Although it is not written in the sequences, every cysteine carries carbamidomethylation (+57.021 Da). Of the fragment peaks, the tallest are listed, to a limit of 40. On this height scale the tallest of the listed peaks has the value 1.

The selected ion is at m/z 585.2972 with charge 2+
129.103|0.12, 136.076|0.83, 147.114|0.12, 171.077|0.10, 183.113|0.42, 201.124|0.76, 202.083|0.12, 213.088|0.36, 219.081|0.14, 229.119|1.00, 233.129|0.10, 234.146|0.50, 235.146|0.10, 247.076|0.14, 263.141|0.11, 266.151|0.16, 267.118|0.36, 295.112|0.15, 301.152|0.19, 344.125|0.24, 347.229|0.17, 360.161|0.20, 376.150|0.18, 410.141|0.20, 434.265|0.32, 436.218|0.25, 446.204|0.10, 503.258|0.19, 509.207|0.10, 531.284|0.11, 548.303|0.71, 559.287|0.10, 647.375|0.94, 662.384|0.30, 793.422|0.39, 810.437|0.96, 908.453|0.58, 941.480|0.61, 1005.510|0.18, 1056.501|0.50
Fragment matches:
b2: 229.119
y7: 810.437
y6: 647.375
imm(Y): 136.076
a2: 201.124
y5: 548.303
y8: 941.480
y9: 1056.501
y2: 234.146
internal MY-CO: 267.118
y4: 434.265
b3: 360.161
internal DMY: 410.141
internal VNS: 301.152
y3: 347.229
internal MY: 295.112
internal DM: 247.076
internal DM-CO: 219.081
y1: 147.114
internal NS: 202.083
y1-H2O: 129.103
y5-NH3: 531.284
internal YV: 263.141
internal YV-CO: 235.146
internal DMYV: 509.207
Best hit: LDMYVNSLSK
Estimated confidence: 99%
Modifications: none | Elemental formula: C51H84N12O17S | Monoisotopic mass: 1168.5798 Da | Bond coverage: 9 of 9 | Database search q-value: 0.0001 | From protein: Beta-ureidopropionase (100329149, D2Y5R5) | Residues: 364-373 | Taxon: Bombyx mori | Precursor neutral mass: 1168.580 Da | Stretches of unproven order: none

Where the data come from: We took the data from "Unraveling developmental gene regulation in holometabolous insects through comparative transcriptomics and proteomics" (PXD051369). Species sampled: Bombyx mori. Sample details: material: whole animal; time: pupa, day 3 post-pupation; stage: pupa. Proteolysis: trypsin. Fragmentation was carried out by HCD, with Orbitrap Exploris 480 as the instrument.